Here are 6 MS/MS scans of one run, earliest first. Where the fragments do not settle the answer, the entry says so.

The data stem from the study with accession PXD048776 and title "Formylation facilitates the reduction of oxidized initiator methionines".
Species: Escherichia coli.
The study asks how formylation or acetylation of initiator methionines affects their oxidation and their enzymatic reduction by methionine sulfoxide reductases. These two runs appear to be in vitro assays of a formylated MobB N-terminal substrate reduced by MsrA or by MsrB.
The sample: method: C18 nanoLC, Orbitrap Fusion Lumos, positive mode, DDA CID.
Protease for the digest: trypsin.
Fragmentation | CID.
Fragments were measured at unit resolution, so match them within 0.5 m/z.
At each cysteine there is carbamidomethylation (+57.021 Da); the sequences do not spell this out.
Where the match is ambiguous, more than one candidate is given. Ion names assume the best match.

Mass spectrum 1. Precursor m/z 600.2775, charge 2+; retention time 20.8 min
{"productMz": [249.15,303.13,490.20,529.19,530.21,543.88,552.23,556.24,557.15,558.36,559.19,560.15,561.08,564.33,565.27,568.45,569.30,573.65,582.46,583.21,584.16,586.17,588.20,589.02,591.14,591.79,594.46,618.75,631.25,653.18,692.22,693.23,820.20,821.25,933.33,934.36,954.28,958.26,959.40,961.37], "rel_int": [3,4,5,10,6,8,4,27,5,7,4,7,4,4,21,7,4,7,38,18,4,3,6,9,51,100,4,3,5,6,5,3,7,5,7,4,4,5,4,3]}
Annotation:
* 303.13 = y2 +QR
* 529.19 = y4 +PE
* 692.22 = y5 +M[Dioxidation]
* 820.20 = y6 +Q
* 933.33 = y7 +L
* 249.15 = b2-H2O
* 490.20 = b4-H2O
* 653.18 = b5-H2O
* 591.14 = precursor-H2O^2+
* 934.36 = y7 iso1
Putative peptide: EHLQM[Dioxidation]PEQR (0.75)

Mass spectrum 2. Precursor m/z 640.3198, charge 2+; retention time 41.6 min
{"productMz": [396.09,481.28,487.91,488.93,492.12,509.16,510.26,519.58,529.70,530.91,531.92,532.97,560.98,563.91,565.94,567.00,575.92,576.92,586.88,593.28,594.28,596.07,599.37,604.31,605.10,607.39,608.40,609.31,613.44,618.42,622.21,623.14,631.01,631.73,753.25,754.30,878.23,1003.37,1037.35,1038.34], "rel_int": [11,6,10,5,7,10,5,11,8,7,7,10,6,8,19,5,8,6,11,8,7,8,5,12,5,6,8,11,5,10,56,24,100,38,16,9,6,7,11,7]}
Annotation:
* 492.12 = y4
* 593.28 = y5 +T
* 753.25 = y6 +C
* 1037.35 = y10
* 519.58 = y10^2+
* 575.92 = y11^2+ +I
* 396.09 = b5-NH3
* 509.16 = b6-NH3
* 631.01 = precursor-H2O^2+
* 631.73 = precursor-NH3^2+
* 754.30 = y6 iso1
* 1038.34 = y10 iso1
Putative peptide: QIGGGLCTAM[Oxidation]VR as its M+1 isotope (0.75)

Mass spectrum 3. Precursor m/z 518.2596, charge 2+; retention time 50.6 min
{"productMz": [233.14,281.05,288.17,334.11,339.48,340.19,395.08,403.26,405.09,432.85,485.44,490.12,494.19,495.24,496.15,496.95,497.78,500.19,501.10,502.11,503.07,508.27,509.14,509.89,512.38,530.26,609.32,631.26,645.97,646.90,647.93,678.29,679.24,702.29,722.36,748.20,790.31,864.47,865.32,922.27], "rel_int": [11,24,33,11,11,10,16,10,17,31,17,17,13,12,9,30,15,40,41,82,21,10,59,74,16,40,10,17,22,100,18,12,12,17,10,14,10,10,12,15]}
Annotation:
* 288.17 = y2 +LR
* 403.26 = y3 +D
* 631.26 = y5 +ID
* 702.29 = y6 +A
* 865.32 = y7 +M[Dioxidation]
* 922.27 = y8 +G
* 334.11 = b3 +IGM[Dioxidation]
* 405.09 = b4 +A
* 748.20 = b7 +IDD
* 500.19 = b5-H2O
* 509.14 = precursor-H2O^2+
Putative peptide: IGM[Dioxidation]AIDDLR (0.90)

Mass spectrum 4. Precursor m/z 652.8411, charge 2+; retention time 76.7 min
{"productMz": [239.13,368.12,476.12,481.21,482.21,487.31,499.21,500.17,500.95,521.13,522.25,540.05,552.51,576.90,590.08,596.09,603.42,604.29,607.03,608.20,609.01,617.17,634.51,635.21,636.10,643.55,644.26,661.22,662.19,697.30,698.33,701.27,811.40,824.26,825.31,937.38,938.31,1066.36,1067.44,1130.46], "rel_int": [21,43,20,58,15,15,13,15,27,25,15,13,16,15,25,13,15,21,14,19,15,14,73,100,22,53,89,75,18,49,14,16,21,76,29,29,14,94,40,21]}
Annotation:
* 604.29 = y6
* 661.22 = y7 +G
* 824.26 = y8 +Y
* 937.38 = y9 +I
* 1066.36 = y10 +E
* 239.13 = b2 +[Delta:H(2)C(2)]-IV
* 368.12 = b3 +E
* 481.21 = b4 +I
* 701.27 = b6 +YG
* 1130.46 = a11
* 643.55 = precursor-H2O^2+
* 482.21 = b4 iso1
* 662.19 = y7 iso1
* 825.31 = y8 iso1
* 938.31 = y9 iso1
* 1067.44 = y10 iso1
Putative peptide: [Delta:H(2)C(2)]-IVEIYGPESSGK (0.35)

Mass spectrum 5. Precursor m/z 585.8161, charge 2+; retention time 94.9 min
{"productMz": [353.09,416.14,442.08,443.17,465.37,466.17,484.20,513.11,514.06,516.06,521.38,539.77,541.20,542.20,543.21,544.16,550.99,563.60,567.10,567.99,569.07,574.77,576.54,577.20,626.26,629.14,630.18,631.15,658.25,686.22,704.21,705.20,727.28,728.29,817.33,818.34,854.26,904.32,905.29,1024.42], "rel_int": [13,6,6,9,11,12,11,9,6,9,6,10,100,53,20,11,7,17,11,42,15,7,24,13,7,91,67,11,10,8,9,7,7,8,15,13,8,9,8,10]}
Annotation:
* 704.21 = y6
* 817.33 = y7 +I
* 904.32 = y8 +S
* 521.38 = y9^2+ +H
* 353.09 = b3 +KHS
* 466.17 = b4 +I
* 626.26 = b5 +C
* 686.22 = y6-H2O
* 1024.42 = y9-NH3
* 576.54 = precursor-H2O^2+
Putative peptide: KHSICPSGKR as its M+1 isotope (0.70)

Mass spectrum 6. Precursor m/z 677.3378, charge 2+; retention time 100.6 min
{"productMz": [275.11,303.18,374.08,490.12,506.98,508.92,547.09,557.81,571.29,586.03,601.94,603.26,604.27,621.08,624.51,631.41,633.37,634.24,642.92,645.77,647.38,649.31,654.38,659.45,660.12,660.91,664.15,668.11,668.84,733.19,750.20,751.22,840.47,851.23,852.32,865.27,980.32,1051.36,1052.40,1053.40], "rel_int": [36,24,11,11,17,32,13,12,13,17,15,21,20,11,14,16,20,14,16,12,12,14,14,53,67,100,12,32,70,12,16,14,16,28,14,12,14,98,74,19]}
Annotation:
* 490.12 = y4
* 603.26 = y5 +L
* 750.20 = y6 +F
* 851.23 = y7 +T
* 980.32 = y8 +E
* 1051.36 = y9 +A
* 303.18 = b2 +[Delta:H(2)C(2)]-YI
* 374.08 = b3 +A
* 275.11 = a2
* 733.19 = b6-H2O or y6-NH3
* 668.11 = precursor-H2O^2+
* 852.32 = y7 iso1
* 1052.40 = y9 iso1
Putative peptide: [Delta:H(2)C(2)]-YIAETFLEDAR (0.70)